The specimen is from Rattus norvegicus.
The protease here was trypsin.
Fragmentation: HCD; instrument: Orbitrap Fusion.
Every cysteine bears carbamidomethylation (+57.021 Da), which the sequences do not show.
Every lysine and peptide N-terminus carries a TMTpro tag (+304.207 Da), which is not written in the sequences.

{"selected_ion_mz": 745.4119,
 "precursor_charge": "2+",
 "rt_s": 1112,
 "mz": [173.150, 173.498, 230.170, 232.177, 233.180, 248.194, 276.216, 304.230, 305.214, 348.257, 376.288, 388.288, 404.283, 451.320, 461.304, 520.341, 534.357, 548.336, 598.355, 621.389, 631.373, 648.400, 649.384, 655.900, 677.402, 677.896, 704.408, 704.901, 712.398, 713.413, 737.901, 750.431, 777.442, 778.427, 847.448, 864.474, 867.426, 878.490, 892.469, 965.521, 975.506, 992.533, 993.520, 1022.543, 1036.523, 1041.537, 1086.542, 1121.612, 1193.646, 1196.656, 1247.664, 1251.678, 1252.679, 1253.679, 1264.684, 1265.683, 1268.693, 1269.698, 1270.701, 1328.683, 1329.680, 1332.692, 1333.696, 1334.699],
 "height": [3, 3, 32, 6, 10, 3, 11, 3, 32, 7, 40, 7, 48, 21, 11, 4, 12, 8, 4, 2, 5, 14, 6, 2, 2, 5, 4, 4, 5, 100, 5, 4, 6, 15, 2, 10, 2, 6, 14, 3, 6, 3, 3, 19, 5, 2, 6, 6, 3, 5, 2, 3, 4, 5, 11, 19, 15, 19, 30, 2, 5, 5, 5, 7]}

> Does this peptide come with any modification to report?
Yes. Modification(s): oxidation on M7.

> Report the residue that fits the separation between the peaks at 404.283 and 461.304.
The gap is 57.021, which matches glycine (G), residue mass 57.021.

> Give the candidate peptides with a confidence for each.
VGSTENM[+15.9949]K [confident]

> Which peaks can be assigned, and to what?
305.21 whole tag
376.29 a1
404.28 b1
451.32 y1
461.30 b2
520.34 a3
534.36 y2-64
548.34 b3
598.36 y2
621.39 a4
631.37 b4-18
648.40 y3-64
649.38 b4
712.40 y3
713.41 prec-64^2+
750.43 a5
777.44 y4-64
778.43 b5
864.47 a6
878.49 y5-64
892.47 b6
965.52 y6-64
975.51 b7-64
1022.54 y7-64
1086.54 y7